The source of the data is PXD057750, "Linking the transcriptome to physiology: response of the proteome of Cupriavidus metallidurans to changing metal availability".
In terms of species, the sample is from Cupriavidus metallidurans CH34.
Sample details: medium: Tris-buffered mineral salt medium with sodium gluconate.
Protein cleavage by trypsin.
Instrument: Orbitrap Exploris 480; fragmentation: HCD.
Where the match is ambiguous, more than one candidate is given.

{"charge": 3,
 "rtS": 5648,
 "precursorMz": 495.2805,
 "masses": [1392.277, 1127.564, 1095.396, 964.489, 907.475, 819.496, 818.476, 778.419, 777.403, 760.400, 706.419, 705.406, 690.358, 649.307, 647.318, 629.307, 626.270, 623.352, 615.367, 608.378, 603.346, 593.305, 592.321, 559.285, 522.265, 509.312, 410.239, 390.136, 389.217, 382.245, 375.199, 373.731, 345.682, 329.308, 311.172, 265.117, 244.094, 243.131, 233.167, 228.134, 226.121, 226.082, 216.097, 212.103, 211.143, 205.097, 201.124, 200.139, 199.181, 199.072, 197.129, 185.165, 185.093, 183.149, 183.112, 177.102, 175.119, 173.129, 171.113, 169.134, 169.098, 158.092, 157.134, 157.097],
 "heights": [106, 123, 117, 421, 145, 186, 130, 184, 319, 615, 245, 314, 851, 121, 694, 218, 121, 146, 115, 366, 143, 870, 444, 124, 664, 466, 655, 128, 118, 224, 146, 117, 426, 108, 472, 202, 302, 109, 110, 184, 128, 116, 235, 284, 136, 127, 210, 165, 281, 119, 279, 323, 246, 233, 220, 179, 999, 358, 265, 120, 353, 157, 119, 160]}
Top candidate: VPNVVVVSPAFAER 0.99
PTMs: none
Monoisotopic mass: 1482.8195 Da
Matched intensity: 39%
Cleavages seen: 10 of 13
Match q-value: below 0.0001
Protein's organism: Cupriavidus metallidurans
Peak annotations:
  175.119 y1
  375.199 y3
  522.265 y4
  593.305 y5
  690.358 y6
  345.682 y6 2+
  197.129 b2
  311.172 b3
  410.239 b4
  509.312 b5
  608.378 b6
  158.092 y1-NH3
  169.134 a2
  382.245 a4